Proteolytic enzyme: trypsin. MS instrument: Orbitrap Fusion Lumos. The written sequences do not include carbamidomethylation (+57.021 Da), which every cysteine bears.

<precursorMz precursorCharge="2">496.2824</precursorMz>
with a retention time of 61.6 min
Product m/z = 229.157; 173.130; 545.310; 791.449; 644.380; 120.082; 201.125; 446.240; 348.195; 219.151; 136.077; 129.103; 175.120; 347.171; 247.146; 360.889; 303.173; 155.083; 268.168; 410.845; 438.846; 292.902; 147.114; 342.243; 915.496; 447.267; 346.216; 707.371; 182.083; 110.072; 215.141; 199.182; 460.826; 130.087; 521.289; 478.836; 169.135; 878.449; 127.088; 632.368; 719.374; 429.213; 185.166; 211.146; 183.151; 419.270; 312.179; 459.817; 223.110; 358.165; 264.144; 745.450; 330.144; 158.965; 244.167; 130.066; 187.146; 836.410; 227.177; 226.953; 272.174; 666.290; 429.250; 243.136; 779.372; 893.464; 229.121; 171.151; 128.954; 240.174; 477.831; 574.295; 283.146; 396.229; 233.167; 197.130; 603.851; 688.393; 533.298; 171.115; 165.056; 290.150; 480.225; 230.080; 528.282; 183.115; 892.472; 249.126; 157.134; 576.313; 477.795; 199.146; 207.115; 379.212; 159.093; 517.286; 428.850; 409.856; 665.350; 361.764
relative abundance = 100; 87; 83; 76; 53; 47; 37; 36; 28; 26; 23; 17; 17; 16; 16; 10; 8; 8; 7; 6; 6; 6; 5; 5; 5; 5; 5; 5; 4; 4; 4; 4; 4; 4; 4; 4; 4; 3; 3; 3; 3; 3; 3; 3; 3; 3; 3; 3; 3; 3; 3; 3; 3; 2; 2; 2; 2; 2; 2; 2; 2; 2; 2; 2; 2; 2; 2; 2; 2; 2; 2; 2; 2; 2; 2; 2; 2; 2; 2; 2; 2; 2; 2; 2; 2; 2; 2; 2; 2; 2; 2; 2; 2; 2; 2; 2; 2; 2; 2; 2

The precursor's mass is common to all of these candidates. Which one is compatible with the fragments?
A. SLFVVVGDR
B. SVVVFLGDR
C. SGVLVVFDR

Option A, SLFVVVGDR.

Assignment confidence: 99%
Fragment matches: [(120.082, "immonium F"), (171.151, "internal VV-CO"), (173.130, "a2"), (175.120, "y1"), (183.115, "b2-H2O"), (199.146, "internal VV"), (201.125, "b2"), (219.151, "internal FV-CO"), (247.146, "internal FV"), (290.150, "y2"), (330.144, "y3-NH3"), (346.216, "internal FVV"), (347.171, "y3"), (348.195, "b3"), (396.229, "y7++"), (419.270, "a4"), (429.213, "y4-NH3"), (429.250, "b4-H2O"), (446.240, "y4"), (447.267, "b4"), (528.282, "y5-NH3"), (545.310, "y5"), (644.380, "y6"), (791.449, "y7")]